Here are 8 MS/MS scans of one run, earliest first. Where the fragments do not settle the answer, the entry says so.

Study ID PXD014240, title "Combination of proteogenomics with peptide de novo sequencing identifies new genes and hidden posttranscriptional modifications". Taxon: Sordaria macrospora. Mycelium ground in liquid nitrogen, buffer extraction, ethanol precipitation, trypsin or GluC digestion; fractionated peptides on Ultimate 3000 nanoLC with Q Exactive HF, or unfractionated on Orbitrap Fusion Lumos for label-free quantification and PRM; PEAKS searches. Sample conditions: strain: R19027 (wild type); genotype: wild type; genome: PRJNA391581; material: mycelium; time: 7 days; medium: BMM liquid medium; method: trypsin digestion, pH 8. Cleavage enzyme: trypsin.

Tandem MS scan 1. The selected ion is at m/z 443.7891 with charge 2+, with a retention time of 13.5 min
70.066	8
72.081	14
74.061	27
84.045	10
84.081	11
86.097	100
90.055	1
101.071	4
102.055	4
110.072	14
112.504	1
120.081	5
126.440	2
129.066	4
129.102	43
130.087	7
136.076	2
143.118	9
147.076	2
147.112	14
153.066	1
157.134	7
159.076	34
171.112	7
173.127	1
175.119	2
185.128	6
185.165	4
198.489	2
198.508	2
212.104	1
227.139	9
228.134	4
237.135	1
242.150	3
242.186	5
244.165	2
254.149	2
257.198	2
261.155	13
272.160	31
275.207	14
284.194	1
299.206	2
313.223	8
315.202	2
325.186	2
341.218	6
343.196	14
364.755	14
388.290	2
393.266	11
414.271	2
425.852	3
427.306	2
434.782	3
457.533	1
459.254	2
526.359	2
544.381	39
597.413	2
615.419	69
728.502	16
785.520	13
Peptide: TGLAVGLKK - 0.99
Elemental formula: C40H75N11O11 | Theoretical neutral mass: 885.5648 Da | Intensity explained: 83% | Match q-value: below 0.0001
Fragment annotation: immonium V 72.081 | a1 74.061 | immonium K-NH3 84.081 | immonium L/I 86.097 | y1-H2O 129.102 | y1-NH3 130.087 | internal GL-CO 143.118 | y1 147.112 | internal LA-CO 157.134 | b2 159.076 | internal GL 171.112 | internal LA 185.128 | internal AVG 228.134 | internal GLA 242.150 | internal LK 242.186 | a3 244.165 | b3-H2O 254.149 | y2-H2O 257.198 | b3 272.160 | y2 275.207 | internal LAV 284.194 | internal GLK 299.206 | a4 315.202 | b4-H2O 325.186 | internal GLAV 341.218 | b4 343.196 | y7^2+ 364.755 | y3 388.290 | y8^2+ 393.266 | y4-H2O 427.306 | parent-H2O^2+ 434.782 | y5 544.381 | y6 615.419 | y7 728.502 | y8 785.520

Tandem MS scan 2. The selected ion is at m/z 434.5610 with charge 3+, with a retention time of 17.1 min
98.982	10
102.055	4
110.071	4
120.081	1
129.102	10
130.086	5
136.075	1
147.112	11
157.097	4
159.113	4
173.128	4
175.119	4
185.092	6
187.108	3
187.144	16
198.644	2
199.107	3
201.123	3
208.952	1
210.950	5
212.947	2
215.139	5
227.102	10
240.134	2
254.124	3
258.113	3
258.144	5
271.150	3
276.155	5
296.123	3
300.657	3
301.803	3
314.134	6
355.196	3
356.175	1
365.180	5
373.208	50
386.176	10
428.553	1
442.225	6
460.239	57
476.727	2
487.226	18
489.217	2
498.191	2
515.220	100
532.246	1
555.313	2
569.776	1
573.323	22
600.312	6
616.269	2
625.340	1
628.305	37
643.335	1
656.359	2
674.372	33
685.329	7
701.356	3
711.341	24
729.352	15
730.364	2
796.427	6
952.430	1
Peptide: NRDEITISPEK - 0.99
Elemental formula: C54H92N16O21 | Theoretical neutral mass: 1300.6623 Da | Intensity explained: 88% | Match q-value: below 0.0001
Fragment annotation: immonium E 102.055 | y1-H2O 129.102 | y1-NH3 130.086 | y1 147.112 | internal SP-CO 157.097 | internal IS-CO 173.128 | internal SP 185.092 | y3^2+ 187.108 | internal IT-CO 187.144 | internal PE-CO 199.107 | internal IS 201.123 | internal IT 215.139 | internal PE 227.102 | b2-NH3 254.124 | b4^2+ 258.113 | y2-H2O 258.144 | b2 271.150 | y2 276.155 | internal SPE-H2O 296.123 | internal SPE 314.134 | y3-H2O 355.196 | b6^2+ 365.180 | y3 373.208 | b3 386.176 | parent-H2O^3+ 428.553 | y4-H2O 442.225 | y4 460.239 | a4 487.226 | b4-NH3 498.191 | b4 515.220 | y5-H2O 555.313 | b10-NH3^2+ 569.776 | y5 573.323 | a5 600.312 | b5 628.305 | y6-H2O 656.359 | y6 674.372 | a6 701.356 | b6-H2O 711.341 | b6 729.352

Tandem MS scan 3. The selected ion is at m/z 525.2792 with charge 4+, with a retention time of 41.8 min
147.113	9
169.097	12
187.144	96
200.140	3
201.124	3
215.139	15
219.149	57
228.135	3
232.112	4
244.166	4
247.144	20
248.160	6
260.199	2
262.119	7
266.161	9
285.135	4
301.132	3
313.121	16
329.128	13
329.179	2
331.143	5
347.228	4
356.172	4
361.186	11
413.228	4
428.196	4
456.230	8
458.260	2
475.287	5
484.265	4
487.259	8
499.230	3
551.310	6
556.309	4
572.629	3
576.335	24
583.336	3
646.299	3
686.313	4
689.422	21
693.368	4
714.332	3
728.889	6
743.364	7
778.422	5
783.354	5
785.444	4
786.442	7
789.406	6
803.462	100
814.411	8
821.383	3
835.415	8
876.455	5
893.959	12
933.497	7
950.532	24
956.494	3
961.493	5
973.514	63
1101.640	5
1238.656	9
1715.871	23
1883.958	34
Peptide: TLPAC(cam)VAFHKPSC(cam)LQQLK - 0.99
Elemental formula: C93H152N26O25S2 | Theoretical neutral mass: 2097.0863 Da | Intensity explained: 47% | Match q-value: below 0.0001
Fragment annotation: y1 147.113 | internal PA 169.097 | a2 187.144 | b2 215.139 | y2 260.199 | internal HK 266.161 | internal FH 285.135 | internal PAC(cam) 329.128 | internal AC(cam)V 331.143 | internal AFH 356.172 | internal FHK 413.228 | internal PAC(cam)V 428.196 | internal AFHK 484.265 | y8^2+ 487.259 | internal PAC(cam)VA 499.230 | y9^2+ 551.310 | y14^3+ 572.629 | internal PAC(cam)VAF 646.299 | y11^2+ 693.368 | y12^2+ 728.889 | y13^2+ 778.422 | y7 876.455 | y15^2+ 893.959 | y8-NH3 956.494 | y8 973.514 | y10 1238.656 | y14 1715.871 | y16 1883.958

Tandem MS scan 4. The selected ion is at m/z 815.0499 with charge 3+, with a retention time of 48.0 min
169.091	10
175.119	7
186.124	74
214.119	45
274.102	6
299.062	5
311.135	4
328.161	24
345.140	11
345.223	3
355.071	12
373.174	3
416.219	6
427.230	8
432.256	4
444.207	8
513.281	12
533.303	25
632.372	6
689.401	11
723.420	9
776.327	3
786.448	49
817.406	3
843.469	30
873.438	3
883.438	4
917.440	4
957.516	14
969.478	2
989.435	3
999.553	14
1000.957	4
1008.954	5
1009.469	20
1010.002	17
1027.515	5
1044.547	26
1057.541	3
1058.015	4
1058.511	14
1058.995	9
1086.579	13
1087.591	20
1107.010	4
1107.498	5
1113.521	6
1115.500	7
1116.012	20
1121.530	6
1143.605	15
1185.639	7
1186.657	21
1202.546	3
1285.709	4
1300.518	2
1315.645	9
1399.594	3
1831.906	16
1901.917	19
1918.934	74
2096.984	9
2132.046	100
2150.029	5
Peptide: M(ox)LNANTQDGVNGVTEC(cam)PIPPGSR - 0.80; NVNVTTTGEHENGRRMPAMGDR picked at isotope +1 - 0.05; none of these - 0.15
The fragments do not clearly separate these candidates.
Fragment annotation for the leading candidate: y1 175.119 | y4 416.219 | y5 513.281 | y7 723.420 | y8 883.438 | y10 1113.521
Further peaks fit a co-eluting peptide: ASDAVVSPVDVNQISK, 2+, precursor 814.93. Ions: b3 274.102 | b4 345.140 | b5 444.207 | y10 1086.579 | y11 1185.639

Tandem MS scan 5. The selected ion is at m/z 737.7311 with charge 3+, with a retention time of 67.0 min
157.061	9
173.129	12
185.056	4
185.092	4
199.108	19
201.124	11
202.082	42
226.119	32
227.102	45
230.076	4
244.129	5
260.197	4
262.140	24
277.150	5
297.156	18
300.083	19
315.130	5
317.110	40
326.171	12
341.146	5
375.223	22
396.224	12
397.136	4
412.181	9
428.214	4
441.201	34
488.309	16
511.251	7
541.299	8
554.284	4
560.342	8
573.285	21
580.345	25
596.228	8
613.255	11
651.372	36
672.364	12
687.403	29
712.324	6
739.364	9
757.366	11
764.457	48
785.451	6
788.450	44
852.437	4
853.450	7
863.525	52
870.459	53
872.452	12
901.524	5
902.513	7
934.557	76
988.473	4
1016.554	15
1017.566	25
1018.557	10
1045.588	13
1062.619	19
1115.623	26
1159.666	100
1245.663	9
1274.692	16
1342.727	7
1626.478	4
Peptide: SLEKDPSIPEVDLTGEQLLK - 0.99
Elemental formula: C97H163N23O35 | Theoretical neutral mass: 2210.1682 Da | Intensity explained: 23% | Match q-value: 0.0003
Fragment annotation: a2 173.129 | b2 201.124 | y2 260.197 | internal GEQ 315.130 | internal PEV 326.171 | internal KDPS 428.214 | internal PEVDL 554.284 | b5 573.285 | y6 687.403 | b7-H2O 739.364 | b7 757.366 | y7 788.450 | b8-H2O 852.437 | b8 870.459 | y8 901.524 | y9 1016.554 | y10 1115.623
Further peaks fit a co-eluting peptide: SNDPQAVIYLIDK, 2+, precursor 738.39. Ions: b2 202.082 | y2 262.140 | b3 317.110 | y3 375.223 | y4 488.309 | b6 613.255 | y5 651.372 | b7 712.324 | y6 764.457 | y7 863.525 | y8 934.557 | b9 988.473 | y9 1062.619 | y10 1159.666 | y11 1274.692

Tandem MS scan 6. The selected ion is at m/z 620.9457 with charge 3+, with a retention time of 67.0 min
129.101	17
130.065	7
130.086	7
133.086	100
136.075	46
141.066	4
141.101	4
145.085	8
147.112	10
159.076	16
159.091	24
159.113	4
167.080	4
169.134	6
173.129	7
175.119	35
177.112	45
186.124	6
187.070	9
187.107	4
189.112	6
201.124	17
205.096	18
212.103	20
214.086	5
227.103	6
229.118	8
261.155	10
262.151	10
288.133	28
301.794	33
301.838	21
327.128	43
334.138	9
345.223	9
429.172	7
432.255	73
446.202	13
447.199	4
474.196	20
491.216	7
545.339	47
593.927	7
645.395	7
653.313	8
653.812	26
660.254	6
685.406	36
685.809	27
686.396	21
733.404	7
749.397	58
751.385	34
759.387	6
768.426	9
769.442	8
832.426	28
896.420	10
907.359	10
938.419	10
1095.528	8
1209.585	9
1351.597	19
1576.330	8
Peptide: GTFGEPNDFM(ox)GM(ox)ISAVR - 0.90
Elemental formula: C79H121N21O27S2 | Theoretical neutral mass: 1859.8182 Da | Intensity explained: 30% | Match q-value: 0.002
Fragment annotation: b2-H2O 141.066 | b2 159.076 | y1 175.119 | b3-H2O 288.133 | internal PND 327.128 | internal FGE 334.138 | y3 345.223 | y4 432.255 | b5-H2O 474.196 | y5 545.339 | y7 749.397

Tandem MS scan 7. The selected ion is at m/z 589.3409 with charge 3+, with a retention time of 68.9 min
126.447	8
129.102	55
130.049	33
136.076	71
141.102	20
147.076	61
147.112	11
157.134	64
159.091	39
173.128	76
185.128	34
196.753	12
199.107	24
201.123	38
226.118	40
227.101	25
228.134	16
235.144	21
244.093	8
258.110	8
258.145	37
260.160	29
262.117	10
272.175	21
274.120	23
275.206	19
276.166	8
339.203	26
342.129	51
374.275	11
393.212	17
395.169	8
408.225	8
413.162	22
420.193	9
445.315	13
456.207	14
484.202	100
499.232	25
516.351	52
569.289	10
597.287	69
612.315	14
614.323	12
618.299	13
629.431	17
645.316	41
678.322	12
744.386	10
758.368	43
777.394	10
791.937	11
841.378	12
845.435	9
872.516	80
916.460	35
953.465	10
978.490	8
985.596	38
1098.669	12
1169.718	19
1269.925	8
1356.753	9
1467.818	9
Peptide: IAPEDAAILNELAAVKK - 0.99
Elemental formula: C79H136N20O25 | Theoretical neutral mass: 1764.9985 Da | Intensity explained: 42% | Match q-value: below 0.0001
Fragment annotation: y1-H2O 129.102 | y1 147.112 | a2 157.134 | b2 185.128 | y2 275.206 | internal PED 342.129 | y3 374.275 | b4-H2O 393.212 | internal APED 413.162 | y4 445.315 | internal PEDAA 484.202 | y5 516.351 | a6 569.289 | b6 597.287 | y6 629.431 | y8 872.516 | y9 985.596 | y10 1098.669 | y11 1169.718 | y14-NH3 1467.818

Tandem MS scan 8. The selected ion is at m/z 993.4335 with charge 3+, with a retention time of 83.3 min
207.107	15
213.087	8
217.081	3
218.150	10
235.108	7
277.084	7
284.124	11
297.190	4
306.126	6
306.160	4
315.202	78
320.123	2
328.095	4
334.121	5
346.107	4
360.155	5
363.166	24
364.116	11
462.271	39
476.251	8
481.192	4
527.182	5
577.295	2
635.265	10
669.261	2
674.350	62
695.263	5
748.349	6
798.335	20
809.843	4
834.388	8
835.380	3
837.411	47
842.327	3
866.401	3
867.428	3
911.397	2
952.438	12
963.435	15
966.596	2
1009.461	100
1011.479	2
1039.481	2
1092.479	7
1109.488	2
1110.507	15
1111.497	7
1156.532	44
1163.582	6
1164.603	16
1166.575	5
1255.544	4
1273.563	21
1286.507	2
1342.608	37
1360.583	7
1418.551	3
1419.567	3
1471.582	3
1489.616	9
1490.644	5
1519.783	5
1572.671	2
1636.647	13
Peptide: SFQIKDDEFYSEM(ox)WFGDYPDFPAK - 0.99
Elemental formula: C140H184N28O43S | Theoretical neutral mass: 2977.2793 Da | Intensity explained: 76% | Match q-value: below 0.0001
Fragment annotation: internal PD 213.087 | internal SE 217.081 | y2 218.150 | b2 235.108 | internal EM(ox) 277.084 | y3-H2O 297.190 | internal M(ox)W-CO 306.126 | y3 315.202 | internal FGD 320.123 | internal M(ox)W 334.121 | internal SEM(ox)-H2O 346.107 | internal PDF 360.155 | b3 363.166 | internal SEM(ox) 364.116 | y4 462.271 | b4 476.251 | internal M(ox)WF 481.192 | internal YSEM(ox) 527.182 | y5 577.295 | y6 674.350 | y13^2+ 809.843 | b7 834.388 | y7 837.411 | y8 952.438 | b8 963.435 | y9 1009.461 | b9 1110.507 | y10 1156.532 | b10-H2O 1255.544 | b10 1273.563 | y11 1342.608 | b13-CH4SO 1572.671